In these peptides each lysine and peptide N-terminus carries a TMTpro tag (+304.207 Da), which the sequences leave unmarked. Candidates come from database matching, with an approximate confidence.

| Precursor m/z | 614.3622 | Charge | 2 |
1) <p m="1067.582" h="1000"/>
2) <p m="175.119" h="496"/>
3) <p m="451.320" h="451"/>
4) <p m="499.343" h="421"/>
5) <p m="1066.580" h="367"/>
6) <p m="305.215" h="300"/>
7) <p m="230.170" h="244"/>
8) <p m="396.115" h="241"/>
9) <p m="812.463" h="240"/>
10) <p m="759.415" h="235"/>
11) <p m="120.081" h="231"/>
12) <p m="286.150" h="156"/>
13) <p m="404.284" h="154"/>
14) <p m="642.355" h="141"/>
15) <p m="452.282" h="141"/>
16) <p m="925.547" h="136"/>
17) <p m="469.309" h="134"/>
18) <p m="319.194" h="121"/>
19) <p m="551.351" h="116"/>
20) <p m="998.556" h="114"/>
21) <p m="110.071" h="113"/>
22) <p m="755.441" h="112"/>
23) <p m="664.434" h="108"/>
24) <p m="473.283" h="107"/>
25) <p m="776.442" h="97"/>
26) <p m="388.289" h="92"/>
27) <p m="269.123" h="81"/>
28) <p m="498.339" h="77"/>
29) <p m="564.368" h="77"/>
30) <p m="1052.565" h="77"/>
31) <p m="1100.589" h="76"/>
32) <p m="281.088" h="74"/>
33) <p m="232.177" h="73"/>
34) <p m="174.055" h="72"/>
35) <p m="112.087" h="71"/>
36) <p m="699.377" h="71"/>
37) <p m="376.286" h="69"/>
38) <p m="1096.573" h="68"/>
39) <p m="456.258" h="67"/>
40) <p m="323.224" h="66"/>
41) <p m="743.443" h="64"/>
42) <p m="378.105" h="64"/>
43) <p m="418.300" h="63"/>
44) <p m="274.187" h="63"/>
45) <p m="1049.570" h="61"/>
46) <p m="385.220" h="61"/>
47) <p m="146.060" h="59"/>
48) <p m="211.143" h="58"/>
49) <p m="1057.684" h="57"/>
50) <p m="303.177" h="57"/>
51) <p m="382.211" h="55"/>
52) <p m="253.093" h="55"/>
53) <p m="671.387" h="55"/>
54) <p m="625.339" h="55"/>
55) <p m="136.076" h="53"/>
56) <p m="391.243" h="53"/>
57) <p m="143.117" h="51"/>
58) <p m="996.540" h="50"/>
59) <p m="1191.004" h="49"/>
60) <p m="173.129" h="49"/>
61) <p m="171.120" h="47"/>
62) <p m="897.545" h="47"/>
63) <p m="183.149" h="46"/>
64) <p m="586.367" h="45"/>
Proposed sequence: FW[+3.9949]IGLQR (90%)
PTMs: oxidation to kynurenine on W2; Chemical formula: C52[13C]7H91N13[15N]2O13; Theoretical neutral mass: 1226.7096 Da; Explained intensity: 32%; Bonds covered: 6 of 6; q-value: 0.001; From protein: Complement component C1q receptor (Cd93, O89103); Location: 92-98; Taxon: Mus musculus; Neutral mass: 1226.710 Da
Fragment matches:
1) <p m="1067.582" h="1000"/> n/a
2) <p m="175.119" h="496"/> y_1
3) <p m="451.320" h="451"/> n/a
4) <p m="499.343" h="421"/> n/a
5) <p m="1066.580" h="367"/> n/a
6) <p m="305.215" h="300"/> whole tag
7) <p m="230.170" h="244"/> n/a
8) <p m="396.115" h="241"/> n/a
9) <p m="812.463" h="240"/> b_4
10) <p m="759.415" h="235"/> y_6-NH3
11) <p m="120.081" h="231"/> imm. F
12) <p m="286.150" h="156"/> y_2-NH3
13) <p m="404.284" h="154"/> n/a
14) <p m="642.355" h="141"/> b_2
15) <p m="452.282" h="141"/> b_1
16) <p m="925.547" h="136"/> b_5
17) <p m="469.309" h="134"/> n/a
18) <p m="319.194" h="121"/> n/a
19) <p m="551.351" h="116"/> n/a
20) <p m="998.556" h="114"/> n/a
21) <p m="110.071" h="113"/> n/a
22) <p m="755.441" h="112"/> b_3
23) <p m="664.434" h="108"/> n/a
24) <p m="473.283" h="107"/> y_4
25) <p m="776.442" h="97"/> y_6
26) <p m="388.289" h="92"/> n/a
27) <p m="269.123" h="81"/> n/a
28) <p m="498.339" h="77"/> n/a
29) <p m="564.368" h="77"/> n/a
30) <p m="1052.565" h="77"/> n/a
31) <p m="1100.589" h="76"/> n/a
32) <p m="281.088" h="74"/> n/a
33) <p m="232.177" h="73"/> n/a
34) <p m="174.055" h="72"/> n/a
35) <p m="112.087" h="71"/> imm. R-NH3
36) <p m="699.377" h="71"/> n/a
37) <p m="376.286" h="69"/> n/a
38) <p m="1096.573" h="68"/> n/a
39) <p m="456.258" h="67"/> y_4-NH3
40) <p m="323.224" h="66"/> n/a
41) <p m="743.443" h="64"/> n/a
42) <p m="378.105" h="64"/> n/a
43) <p m="418.300" h="63"/> n/a
44) <p m="274.187" h="63"/> n/a
45) <p m="1049.570" h="61"/> n/a
46) <p m="385.220" h="61"/> n/a
47) <p m="146.060" h="59"/> n/a
48) <p m="211.143" h="58"/> n/a
49) <p m="1057.684" h="57"/> n/a
50) <p m="303.177" h="57"/> y_2
51) <p m="382.211" h="55"/> n/a
52) <p m="253.093" h="55"/> n/a
53) <p m="671.387" h="55"/> n/a
54) <p m="625.339" h="55"/> n/a
55) <p m="136.076" h="53"/> n/a
56) <p m="391.243" h="53"/> n/a
57) <p m="143.117" h="51"/> n/a
58) <p m="996.540" h="50"/> n/a
59) <p m="1191.004" h="49"/> n/a
60) <p m="173.129" h="49"/> n/a
61) <p m="171.120" h="47"/> n/a
62) <p m="897.545" h="47"/> a_5
63) <p m="183.149" h="46"/> n/a
64) <p m="586.367" h="45"/> y_5

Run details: Derived from Mus musculus. Conditions of this sample: strain: C57BL/6J; genotype: wild type; mixed in run: ages 6, 15, 24 and 30 months. Enzyme: trypsin. The instrument was Orbitrap Fusion Lumos.